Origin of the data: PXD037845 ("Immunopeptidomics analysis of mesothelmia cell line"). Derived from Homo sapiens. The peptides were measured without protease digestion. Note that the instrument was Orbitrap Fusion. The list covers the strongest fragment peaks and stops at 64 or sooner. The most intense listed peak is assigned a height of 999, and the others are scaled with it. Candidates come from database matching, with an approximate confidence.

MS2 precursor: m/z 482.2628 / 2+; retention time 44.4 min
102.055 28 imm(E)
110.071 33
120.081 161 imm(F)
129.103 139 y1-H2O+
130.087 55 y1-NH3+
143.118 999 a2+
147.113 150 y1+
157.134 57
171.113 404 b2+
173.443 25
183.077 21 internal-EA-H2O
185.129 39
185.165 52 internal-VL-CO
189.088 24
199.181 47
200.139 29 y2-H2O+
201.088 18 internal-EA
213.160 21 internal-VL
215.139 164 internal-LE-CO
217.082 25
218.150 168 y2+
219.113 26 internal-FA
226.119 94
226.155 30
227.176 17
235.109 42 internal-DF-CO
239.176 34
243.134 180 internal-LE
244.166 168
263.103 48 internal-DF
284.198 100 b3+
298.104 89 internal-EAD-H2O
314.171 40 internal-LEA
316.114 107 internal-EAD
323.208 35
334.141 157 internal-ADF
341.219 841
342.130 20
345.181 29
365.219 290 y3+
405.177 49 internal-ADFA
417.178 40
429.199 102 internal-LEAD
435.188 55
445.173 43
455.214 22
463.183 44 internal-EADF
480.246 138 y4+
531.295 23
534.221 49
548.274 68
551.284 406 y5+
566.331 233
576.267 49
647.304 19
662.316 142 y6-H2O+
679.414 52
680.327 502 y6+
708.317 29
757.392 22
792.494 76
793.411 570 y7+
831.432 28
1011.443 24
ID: AVLEADFAK, 99%
Chemical formula: C44H70N10O14 | Monoisotopic mass: 962.5073 Da | Explained intensity: 70% | Cleavages seen: 7 of 8 | Protein: Proteasome subunit beta type-7 (PSMB7, Q99436) | Taxon: Homo sapiens